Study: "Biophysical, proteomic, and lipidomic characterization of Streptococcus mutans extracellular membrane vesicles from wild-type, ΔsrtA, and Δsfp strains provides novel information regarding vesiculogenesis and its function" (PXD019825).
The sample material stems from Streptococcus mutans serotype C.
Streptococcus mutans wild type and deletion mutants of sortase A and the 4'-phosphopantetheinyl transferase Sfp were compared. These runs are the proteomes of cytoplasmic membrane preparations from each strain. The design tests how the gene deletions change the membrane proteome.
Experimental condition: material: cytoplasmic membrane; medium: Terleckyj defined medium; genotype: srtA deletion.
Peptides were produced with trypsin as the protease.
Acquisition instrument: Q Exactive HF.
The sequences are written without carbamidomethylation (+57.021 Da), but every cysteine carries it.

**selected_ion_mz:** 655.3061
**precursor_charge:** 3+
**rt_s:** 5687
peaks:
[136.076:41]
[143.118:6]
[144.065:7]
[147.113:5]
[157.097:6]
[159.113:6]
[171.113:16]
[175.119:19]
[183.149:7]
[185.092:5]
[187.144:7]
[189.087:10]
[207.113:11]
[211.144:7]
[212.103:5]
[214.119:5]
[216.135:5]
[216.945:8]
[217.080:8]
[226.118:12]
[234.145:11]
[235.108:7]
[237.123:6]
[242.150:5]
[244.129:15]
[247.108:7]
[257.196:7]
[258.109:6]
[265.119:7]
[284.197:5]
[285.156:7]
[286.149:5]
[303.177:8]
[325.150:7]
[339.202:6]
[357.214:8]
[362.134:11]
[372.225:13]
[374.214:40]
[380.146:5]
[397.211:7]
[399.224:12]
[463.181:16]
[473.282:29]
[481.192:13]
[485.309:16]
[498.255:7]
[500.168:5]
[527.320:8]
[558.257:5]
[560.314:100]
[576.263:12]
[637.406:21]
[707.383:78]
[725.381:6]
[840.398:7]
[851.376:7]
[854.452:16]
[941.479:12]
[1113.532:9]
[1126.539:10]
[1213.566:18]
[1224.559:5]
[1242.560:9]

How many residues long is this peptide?
17 residues long.

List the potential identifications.
DTYTLQEGDSFFSVAQR
Assignment confidence: 99%

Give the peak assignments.
y5 at 560.314, y6 at 707.383, Y immonium at 136.076, y3 at 374.214, y4 at 473.282, y1 at 175.119, int VA at 171.113, y7 at 854.452, b4-H2O at 463.181, b4 at 481.192, y8 at 941.479, b5-H2O at 576.263, int SF-CO at 207.113, b3-H2O at 362.134, a2 at 189.087, y10 at 1113.532, b2 at 217.080, y2 at 303.177, int TY at 265.119, int TY-H2O at 247.108, b7 at 851.376, int SF at 235.108, int TY-CO at 237.123, int QE at 258.109, int VA-CO at 143.118, y11-H2O at 1224.559, int LQ at 242.150, y2-NH3 at 286.149, b3 at 380.146

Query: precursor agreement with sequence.
Computed m/z 655.3059, giving +0.3 ppm error.

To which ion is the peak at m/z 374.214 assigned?
Ion: y3. m/z: 374.214. Corresponds to the last 3 residues (AQR), charge 1+.

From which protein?
Putative hydrolase SMU_367 (SMU_367, Q8DVU8), residues 30 to 46.